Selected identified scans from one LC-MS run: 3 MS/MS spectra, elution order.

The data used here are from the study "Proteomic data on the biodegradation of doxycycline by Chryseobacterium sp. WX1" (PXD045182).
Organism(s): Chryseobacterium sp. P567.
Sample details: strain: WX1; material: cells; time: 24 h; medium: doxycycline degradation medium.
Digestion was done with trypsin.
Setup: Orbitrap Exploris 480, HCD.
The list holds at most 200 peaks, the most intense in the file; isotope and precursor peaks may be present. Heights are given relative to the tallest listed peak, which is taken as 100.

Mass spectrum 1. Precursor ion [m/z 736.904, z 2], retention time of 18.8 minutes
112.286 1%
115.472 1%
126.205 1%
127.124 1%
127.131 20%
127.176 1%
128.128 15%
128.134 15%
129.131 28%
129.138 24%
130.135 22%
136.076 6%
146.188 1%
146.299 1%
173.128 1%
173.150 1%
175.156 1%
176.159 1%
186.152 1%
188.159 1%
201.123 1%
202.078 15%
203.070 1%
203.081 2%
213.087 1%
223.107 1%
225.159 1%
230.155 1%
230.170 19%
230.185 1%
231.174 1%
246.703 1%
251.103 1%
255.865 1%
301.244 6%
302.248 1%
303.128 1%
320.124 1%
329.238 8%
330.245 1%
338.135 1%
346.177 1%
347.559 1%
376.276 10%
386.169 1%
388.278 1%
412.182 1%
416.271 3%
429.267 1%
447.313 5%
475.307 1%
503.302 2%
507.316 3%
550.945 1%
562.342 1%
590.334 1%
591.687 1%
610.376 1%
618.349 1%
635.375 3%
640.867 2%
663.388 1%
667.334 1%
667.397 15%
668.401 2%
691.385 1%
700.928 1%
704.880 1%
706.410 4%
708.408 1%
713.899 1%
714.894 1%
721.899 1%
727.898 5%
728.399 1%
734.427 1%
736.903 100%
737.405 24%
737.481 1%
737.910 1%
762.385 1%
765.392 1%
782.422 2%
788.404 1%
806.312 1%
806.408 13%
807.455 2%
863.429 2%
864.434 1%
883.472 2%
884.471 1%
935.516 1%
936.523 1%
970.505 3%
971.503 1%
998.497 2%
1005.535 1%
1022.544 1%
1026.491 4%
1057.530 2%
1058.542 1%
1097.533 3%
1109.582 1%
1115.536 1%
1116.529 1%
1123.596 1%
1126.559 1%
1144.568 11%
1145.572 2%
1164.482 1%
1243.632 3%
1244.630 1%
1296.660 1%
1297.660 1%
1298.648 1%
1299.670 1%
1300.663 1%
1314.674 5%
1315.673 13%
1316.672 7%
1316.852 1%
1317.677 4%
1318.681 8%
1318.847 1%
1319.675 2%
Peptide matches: {"[TMT6plex]-VSSSTDGYAK[TMT6plex]": "very strong"}
PTMs: a TMT 6/10/11-plex tag on the N-terminus and a TMT 6/10/11-plex tag on K10
Chemical formula: C58[13C]8H107N13[15N]2O22
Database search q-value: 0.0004
Labelled peaks:
mz,ion
736.903,parent^2+
129.131,reporter ion
737.405,parent^2+ M+1
129.138,reporter ion
130.135,reporter ion
127.131,reporter ion
230.170,whole tag
667.397,y4
128.128,reporter ion
128.134,reporter ion
806.408,b6
1144.568,y9
376.276,y1
329.238,b1
301.244,a1
136.076,Imm-Y
727.898,parent-H2O^2+
447.313,y2
1026.491,b8
416.271,b2
1097.533,b9
970.505,y7
1057.530,y8
863.429,b7
668.401,y4 M+1
998.497,a8
503.302,b3
883.472,y6
1145.572,y9 M+1
782.422,y5
728.399,parent-H2O^2+ M+1
590.334,b4
1126.559,y9-H2O
562.342,a4
610.376,y3
475.307,a3
788.404,b6-H2O
691.385,b5
388.278,a2
737.910,parent^2+ M+2
1058.542,y8 M+1
663.388,a5
330.245,b1 M+1
302.248,a1 M+1
884.471,y6 M+1
765.392,y5-NH3
864.434,b7 M+1
971.503,y7 M+1
231.174,whole tag M+1
127.124,reporter ion

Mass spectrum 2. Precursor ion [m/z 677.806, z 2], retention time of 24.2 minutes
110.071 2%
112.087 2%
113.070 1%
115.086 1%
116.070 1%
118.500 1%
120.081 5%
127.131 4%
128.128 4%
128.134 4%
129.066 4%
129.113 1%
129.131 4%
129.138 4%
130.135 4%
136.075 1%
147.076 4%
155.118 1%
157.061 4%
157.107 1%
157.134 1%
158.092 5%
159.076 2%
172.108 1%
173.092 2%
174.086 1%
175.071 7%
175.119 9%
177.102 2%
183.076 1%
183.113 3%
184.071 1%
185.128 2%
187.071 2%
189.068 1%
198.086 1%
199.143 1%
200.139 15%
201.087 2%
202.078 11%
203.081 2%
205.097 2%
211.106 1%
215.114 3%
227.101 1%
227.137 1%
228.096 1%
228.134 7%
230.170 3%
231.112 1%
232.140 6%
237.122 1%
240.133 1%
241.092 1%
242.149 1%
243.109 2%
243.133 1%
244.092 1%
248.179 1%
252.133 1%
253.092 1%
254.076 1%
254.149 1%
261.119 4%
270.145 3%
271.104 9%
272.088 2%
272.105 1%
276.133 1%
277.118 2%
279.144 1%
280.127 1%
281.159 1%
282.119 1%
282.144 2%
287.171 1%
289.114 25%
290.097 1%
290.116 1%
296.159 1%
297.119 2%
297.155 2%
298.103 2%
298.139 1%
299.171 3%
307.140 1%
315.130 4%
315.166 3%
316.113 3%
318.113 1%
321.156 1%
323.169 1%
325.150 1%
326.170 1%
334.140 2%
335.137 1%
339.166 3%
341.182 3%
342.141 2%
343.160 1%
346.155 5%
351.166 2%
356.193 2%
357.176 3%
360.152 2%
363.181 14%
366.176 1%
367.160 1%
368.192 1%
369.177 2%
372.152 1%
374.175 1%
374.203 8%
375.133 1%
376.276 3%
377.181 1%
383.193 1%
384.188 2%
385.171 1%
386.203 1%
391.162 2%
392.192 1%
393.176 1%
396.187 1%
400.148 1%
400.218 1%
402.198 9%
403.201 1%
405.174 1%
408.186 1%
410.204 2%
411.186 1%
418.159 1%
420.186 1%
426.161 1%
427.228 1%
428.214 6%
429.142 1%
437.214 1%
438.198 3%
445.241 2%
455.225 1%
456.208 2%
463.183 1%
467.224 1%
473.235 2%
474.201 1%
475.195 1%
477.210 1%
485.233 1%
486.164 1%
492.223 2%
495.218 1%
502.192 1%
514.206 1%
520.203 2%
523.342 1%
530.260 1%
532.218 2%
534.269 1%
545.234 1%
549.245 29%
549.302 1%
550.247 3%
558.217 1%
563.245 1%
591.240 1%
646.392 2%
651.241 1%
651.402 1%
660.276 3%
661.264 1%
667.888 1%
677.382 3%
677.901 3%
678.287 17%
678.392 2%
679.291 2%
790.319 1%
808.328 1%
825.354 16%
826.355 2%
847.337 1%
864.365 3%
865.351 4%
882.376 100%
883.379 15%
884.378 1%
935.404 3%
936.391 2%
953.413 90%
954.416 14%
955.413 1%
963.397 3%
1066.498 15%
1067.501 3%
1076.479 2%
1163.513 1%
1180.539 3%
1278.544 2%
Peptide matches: {"SSNLAGFEGEMGR": "very strong"}
PTMs: none
Chemical formula: C55H87N17O21S
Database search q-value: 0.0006
Labelled peaks:
mz,ion
882.376,y8
953.413,y9
549.245,y5
289.114,b3
825.354,y7
883.379,y8 M+1
200.139,internal NL-CO
1066.498,y10
954.416,y9 M+1
363.181,y3
175.119,y1
271.104,b3-H2O
402.198,b4
374.203,a4
228.134,internal NL
175.071,b2
232.140,y2
120.081,Imm-F
158.092,y1-NH3
346.155,y3-NH3
129.131,reporter ion
261.119,a3
147.076,a2
157.061,b2-H2O
128.128,reporter ion
128.134,reporter ion
127.131,reporter ion
129.066,internal AG
130.135,reporter ion
865.351,y8-NH3
129.138,reporter ion
215.114,y2-NH3
660.276,y6-H2O
1180.539,y11
315.166,internal SNL
1067.501,y10 M+1
864.365,y8-H2O
316.113,internal EGE
299.171,internal NLA
935.404,y9-H2O
550.247,y5 M+1
473.235,b5
492.223,y4
112.087,Imm-R-NH3
826.355,y7 M+1
334.140,internal GFE
384.188,b4-H2O
936.391,y9-NH3
205.097,internal GF
456.208,b5-NH3
177.102,internal GF-CO
532.218,y5-NH3
185.128,internal LA
159.076,internal EG-CO
272.088,b3-NH3
298.103,internal EGE-H2O
187.071,internal EG
445.241,a5
391.162,internal GFEG
277.118,internal FE
356.193,internal NLAG
297.155,internal SNL-H2O
455.225,b5-H2O
1163.513,y11-NH3
530.260,b6
385.171,b4-NH3
318.113,internal GEM
157.134,internal LA-CO
661.264,y6-NH3
157.107,y1-H2O
129.113,Imm-R
276.133,internal AGF
242.149,internal LAG
290.116,b3 M+1
808.328,y7-NH3
955.413,y9 M+2
884.378,y8 M+2
405.174,internal AGFE
189.068,internal MG
386.203,internal SNLA
475.195,y4-NH3
477.210,y9^2+
375.133,internal GEMG
463.183,internal FEGE
403.201,b4 M+1
272.105,b3-H2O M+1

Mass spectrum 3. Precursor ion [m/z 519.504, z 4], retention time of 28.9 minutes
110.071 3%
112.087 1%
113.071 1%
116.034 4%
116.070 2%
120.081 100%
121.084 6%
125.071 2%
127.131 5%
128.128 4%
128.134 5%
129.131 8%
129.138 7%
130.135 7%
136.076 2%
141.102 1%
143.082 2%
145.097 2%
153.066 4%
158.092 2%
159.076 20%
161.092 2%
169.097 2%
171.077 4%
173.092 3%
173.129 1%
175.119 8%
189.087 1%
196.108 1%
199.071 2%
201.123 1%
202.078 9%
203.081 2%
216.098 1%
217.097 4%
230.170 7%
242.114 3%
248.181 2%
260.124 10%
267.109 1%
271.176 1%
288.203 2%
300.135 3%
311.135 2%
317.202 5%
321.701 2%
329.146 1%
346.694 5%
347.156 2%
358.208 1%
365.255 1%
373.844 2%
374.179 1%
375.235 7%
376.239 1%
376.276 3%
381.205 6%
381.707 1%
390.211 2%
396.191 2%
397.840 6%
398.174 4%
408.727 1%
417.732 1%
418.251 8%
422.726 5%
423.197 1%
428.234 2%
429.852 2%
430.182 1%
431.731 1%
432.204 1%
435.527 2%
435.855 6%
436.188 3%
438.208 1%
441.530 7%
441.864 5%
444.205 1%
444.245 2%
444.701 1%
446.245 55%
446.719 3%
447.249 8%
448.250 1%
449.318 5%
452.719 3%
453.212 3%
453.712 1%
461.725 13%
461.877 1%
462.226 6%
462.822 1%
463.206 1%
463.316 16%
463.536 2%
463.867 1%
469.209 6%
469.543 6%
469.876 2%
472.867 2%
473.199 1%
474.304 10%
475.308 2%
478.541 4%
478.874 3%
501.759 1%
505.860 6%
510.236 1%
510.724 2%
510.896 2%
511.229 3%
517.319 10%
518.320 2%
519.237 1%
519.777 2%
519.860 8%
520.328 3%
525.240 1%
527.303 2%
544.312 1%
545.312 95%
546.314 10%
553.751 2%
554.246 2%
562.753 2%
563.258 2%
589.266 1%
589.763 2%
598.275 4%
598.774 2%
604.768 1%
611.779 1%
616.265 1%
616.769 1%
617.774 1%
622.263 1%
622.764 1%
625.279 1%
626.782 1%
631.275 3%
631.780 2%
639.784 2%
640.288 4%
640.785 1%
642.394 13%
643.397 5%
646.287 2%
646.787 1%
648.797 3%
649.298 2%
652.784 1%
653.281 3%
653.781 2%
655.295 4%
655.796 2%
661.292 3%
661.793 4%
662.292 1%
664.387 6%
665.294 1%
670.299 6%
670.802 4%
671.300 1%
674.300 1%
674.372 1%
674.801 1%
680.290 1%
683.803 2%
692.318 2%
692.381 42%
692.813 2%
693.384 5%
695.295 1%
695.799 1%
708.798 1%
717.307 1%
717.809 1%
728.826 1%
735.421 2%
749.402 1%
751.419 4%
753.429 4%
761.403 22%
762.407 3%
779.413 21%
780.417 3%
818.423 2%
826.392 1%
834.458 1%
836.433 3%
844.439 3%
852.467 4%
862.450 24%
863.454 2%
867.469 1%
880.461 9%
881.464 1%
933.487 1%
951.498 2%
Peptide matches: {"[TMT6plex]-SEVFSTASDNQPAVSIR and a calcium ion in place of two protons (+37.947 Da), position not fixed by the fragments": "strong"}
Labelled peaks:
mz,ion
120.081,Imm-F
545.312,b3
446.245,b2
692.381,b4
862.450,b6-H2O
761.403,b5-H2O
779.413,b5
159.076,internal AS
642.394,y6
517.319,a3
546.314,b3 M+1
474.304,y4
260.124,internal STA
880.461,b6
175.119,y1
129.131,reporter ion
418.251,a2
447.249,b2 M+1
129.138,reporter ion
130.135,reporter ion
375.235,y3
230.170,whole tag
664.387,a4
121.084,Imm-F M+1
693.384,b4 M+1
128.134,reporter ion
643.397,y6 M+1
127.131,reporter ion
317.202,b1
598.275,y11^2+
171.077,internal ST-H2O
128.128,reporter ion
751.419,a5
640.288,y12-NH3^2+
852.467,a6
753.429,y7-NH3
242.114,internal STA-H2O
780.417,b5 M+1
648.797,y12^2+
173.092,internal TA
762.407,b5-H2O M+1
563.258,y10^2+ M+1
145.097,internal TA-CO
598.774,y11^2+ M+1
562.753,y10^2+
347.156,internal STAS
527.303,b3-H2O
510.724,y9-NH3^2+
863.454,b6-H2O M+1
169.097,internal PA
951.498,b7
475.308,y4 M+1
553.751,y10-H2O^2+
589.763,y11-NH3^2+
692.318,y13^2+
683.803,y13-NH3^2+
649.298,y12^2+ M+1
321.701,y6^2+
158.092,y1-NH3
161.092,internal ST-CO
288.203,y2
428.234,b2-H2O
518.320,a3 M+1
692.813,y13^2+ M+1
554.246,y10-NH3^2+
173.129,internal SI-CO
448.250,b2 M+2
358.208,y3-NH3
589.266,y11-H2O^2+
640.785,y12-NH3^2+ M+1
510.236,y9-H2O^2+
933.487,b7-H2O
112.087,Imm-R-NH3
881.464,b6 M+1
376.239,y3 M+1
141.102,internal PA-CO
189.087,internal ST
271.176,y2-NH3
201.123,internal SI
674.372,b4-H2O
867.469,y8-NH3